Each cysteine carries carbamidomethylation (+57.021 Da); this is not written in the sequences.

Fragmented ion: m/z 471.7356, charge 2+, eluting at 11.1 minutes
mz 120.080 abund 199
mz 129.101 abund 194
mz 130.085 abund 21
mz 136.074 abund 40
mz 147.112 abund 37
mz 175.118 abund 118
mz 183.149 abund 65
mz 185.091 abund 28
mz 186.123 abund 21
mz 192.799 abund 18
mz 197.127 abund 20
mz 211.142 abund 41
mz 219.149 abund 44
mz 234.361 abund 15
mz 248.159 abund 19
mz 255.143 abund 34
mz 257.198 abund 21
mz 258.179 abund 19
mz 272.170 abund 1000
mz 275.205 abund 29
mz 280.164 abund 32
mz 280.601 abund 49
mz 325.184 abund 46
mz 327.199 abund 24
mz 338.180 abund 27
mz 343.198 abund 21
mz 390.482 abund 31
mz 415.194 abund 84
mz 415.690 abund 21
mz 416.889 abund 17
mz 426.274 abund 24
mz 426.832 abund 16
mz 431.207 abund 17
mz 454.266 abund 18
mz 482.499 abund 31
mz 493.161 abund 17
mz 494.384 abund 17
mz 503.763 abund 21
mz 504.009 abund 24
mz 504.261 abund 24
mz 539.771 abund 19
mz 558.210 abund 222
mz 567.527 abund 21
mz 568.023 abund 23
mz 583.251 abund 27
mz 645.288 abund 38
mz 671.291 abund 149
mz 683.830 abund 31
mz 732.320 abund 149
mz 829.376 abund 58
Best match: LPSSNGDPR
How sure: 0.98
Modifications: none
Elemental formula: C38H63N13O15
Theoretical neutral mass: 941.4567 Da
Error: -0.0 ppm
Intensity explained: 61%
Cleavages seen: 5 of 8
Protein match: Protein npp-24 (npp-24, Q09372)
Position in protein: 299-307
Protein's organism: Caenorhabditis elegans
Observed mass: 941.457 Da
Order not shown by the fragments: S4-D7
Marked peaks: 175.12 -> y(1) | 183.15 -> a(2) | 185.09 -> internal-PS | 211.14 -> b(2) | 255.14 -> y(2)-NH3 | 272.17 -> y(2) | 280.16 -> b(3)-H2O | 415.19 -> y(8)++ | 558.21 -> internal-PSSNGD | 645.29 -> y(6) | 671.29 -> b(7) | 732.32 -> y(7) | 829.38 -> y(8)

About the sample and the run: The biological source of the sample is Caenorhabditis elegans. Protease used: trypsin. Peptides were fragmented with HCD and the spectra were recorded on Orbitrap Exploris 480.